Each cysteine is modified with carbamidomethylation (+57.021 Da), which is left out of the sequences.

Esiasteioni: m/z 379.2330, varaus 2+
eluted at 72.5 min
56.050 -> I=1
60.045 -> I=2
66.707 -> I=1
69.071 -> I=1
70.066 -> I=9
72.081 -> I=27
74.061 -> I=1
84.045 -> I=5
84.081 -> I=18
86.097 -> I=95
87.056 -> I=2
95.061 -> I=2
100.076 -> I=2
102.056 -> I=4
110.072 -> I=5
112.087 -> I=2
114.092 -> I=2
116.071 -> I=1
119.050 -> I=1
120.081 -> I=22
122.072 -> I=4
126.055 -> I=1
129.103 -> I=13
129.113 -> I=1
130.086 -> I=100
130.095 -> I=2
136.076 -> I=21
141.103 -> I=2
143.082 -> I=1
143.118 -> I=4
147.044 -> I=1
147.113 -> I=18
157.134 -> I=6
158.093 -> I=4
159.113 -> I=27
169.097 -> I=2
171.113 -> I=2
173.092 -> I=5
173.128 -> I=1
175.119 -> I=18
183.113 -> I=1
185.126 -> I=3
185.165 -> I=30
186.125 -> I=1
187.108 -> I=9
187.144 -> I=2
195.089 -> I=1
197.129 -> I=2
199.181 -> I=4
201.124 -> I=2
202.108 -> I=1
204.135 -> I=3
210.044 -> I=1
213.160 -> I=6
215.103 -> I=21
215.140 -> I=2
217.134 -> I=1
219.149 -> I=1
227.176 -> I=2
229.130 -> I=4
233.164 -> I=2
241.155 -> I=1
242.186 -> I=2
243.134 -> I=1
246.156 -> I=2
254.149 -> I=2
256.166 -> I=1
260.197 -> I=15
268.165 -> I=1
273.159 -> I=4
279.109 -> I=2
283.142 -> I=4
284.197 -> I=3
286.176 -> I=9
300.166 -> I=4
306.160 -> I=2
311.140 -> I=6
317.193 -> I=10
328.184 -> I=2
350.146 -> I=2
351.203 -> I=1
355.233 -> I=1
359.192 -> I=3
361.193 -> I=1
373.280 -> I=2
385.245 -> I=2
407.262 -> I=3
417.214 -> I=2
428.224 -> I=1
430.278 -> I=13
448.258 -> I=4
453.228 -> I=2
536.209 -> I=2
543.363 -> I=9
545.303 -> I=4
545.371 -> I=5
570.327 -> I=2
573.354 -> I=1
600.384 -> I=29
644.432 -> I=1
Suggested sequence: VDLIAAR (fairly confident)
Mods: none
Intensity explained: 32%
Backbone bonds with an ion: 5 of 6
Source protein: Aminopeptidase (CELE_Y67D8C.9, H2L0M5)
Position in protein: 440-446
Neutral mass: 756.451 Da
Residues whose order the peaks leave open: V1-D2
Fragment matches: imm(V) = 72.08; imm(L/I) = 86.10; imm(R-17) = 112.09; imm(R) = 129.11; y1-17 = 158.09; y1 = 175.12; a2 = 187.11; b2 = 215.10; y2-17 = 229.13; y2 = 246.16; internal IAA = 256.17; y3-17 = 300.17; y3 = 317.19; b3 = 328.18; y4 = 430.28; y5 = 543.36

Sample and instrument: The study's record names Caenorhabditis elegans and Homo sapiens. Digestion enzyme: trypsin. Instrument: Q Exactive HF (fragmentation by HCD).